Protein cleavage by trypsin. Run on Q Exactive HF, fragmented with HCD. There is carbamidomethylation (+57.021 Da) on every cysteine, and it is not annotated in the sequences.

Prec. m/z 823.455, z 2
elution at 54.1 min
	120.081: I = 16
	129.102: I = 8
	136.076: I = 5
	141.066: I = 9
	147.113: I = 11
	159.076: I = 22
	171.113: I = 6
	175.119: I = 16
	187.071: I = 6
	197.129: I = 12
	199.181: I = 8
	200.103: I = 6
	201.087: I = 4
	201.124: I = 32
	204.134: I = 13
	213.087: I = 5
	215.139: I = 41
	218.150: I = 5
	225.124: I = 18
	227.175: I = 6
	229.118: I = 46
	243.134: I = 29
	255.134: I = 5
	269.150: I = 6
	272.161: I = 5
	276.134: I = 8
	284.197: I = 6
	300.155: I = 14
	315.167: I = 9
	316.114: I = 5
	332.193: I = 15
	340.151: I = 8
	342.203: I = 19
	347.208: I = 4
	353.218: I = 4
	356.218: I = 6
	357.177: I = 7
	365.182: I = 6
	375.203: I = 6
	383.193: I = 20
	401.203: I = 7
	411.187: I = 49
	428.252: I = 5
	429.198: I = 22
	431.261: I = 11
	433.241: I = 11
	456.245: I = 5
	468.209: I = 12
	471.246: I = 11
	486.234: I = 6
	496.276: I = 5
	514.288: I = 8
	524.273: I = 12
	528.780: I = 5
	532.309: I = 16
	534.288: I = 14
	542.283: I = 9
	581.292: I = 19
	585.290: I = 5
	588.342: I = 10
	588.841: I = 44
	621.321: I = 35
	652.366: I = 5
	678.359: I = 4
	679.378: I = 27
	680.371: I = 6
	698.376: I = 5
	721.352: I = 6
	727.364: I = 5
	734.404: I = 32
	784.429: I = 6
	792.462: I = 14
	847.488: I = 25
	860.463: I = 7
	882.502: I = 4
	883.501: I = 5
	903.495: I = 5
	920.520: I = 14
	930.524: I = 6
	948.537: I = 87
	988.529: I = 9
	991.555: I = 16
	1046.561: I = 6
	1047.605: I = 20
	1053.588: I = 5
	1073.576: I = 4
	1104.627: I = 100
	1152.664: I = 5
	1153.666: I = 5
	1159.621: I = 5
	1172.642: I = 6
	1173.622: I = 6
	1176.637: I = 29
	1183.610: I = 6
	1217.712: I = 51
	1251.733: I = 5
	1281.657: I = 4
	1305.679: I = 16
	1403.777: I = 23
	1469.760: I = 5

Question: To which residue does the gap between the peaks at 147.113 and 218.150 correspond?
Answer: For a gap of 71.037, the match is alanine (A), with residue mass 71.037.

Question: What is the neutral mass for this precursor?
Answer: Mass (neutral) 1644.895 Da, computed as (m/z − 1.00728) × 2.

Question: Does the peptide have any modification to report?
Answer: Yes. To be listed: deamidation on N3.

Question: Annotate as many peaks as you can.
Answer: 147.113: y1 +K, 218.150: y2 +A, 433.241: y5 +GGT, 534.288: y6 +T, 621.321: y7 +S, 734.404: y8 +L, 847.488: y9 +L, 948.537: y10 +T, 1047.605: y11 +V, 1104.627: y12 +G, 1217.712: y13 +L, 1403.777: y15 +N[Deamidated]A, 243.134: b2 +EL, 429.198: b4 +N[Deamidated]A, 542.283: b5 +L, 698.376: b7 +GV, 129.102: y1-H2O, 201.124: y2-NH3, 930.524: y10-H2O, 225.124: b2-H2O, 340.151: b3-H2O, 411.187: b4-H2O, 524.273: b5-H2O, 581.292: b6-H2O, 215.139: a2, 401.203: a4, 514.288: a5, 141.066: TG-H2O internal, 159.076: TG internal, 171.113: LG internal, 187.071: N[Deamidated]A internal, 199.181: LL-CO internal, 227.175: LL internal, 229.118: LN[Deamidated] internal, 300.155: LN[Deamidated]A internal, 357.177: N[Deamidated]ALG internal

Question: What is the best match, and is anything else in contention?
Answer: {"ELN[Deamidated]ALGVTLLSTGGTAK": 0.90}

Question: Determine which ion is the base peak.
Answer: Identity of m/z 1104.627: y12 - the last 12 residues (GVTLLSTGGTAK), charge 1+.

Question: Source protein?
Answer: Bifunctional purine biosynthesis protein PurH (purH, Q0KEC0), residues 21 to 37.